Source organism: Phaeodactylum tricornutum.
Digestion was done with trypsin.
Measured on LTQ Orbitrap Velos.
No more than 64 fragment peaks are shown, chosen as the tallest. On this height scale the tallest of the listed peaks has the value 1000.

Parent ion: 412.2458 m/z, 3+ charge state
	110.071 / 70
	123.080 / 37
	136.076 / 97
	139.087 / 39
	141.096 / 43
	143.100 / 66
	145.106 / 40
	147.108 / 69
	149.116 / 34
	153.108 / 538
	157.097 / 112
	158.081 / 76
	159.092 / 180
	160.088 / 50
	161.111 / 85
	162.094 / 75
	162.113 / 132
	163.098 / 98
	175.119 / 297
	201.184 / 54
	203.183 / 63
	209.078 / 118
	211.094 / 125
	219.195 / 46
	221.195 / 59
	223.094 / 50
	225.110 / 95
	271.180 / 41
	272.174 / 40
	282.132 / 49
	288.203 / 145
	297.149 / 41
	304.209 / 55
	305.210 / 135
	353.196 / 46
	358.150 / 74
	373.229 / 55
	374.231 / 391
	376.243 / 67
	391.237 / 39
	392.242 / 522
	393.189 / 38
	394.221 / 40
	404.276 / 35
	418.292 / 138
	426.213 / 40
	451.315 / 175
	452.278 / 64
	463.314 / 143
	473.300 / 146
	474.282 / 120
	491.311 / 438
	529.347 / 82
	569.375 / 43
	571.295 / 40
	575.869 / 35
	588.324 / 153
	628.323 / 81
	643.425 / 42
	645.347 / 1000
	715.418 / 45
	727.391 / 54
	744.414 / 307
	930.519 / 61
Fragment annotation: 157.097 internal VG, 159.092 imm(W), 175.119 y1, 288.203 y2, 305.210 whole tag, 358.150 internal GNW, 392.242 b1, 463.314 a2, 473.300 b2-H2O, 474.282 y3, 491.311 b2, 571.295 y4-NH3, 588.324 y4, 628.323 y5-NH3, 645.347 y5, 727.391 y6-NH3, 744.414 y6
Best candidate: [+304.2054]-SVVGNWIR, probability 99%
Calculated monoisotopic mass: 1233.7137 Da
Mass error: +1.5 ppm
Share of listed intensity explained: 51%
Protein match: Helicase ATP-binding domain-containing protein (PTTT1_LOCUS24063, A0A8J9S7E2)
Protein positions: 33-40
Protein's organism: Phaeodactylum tricornutum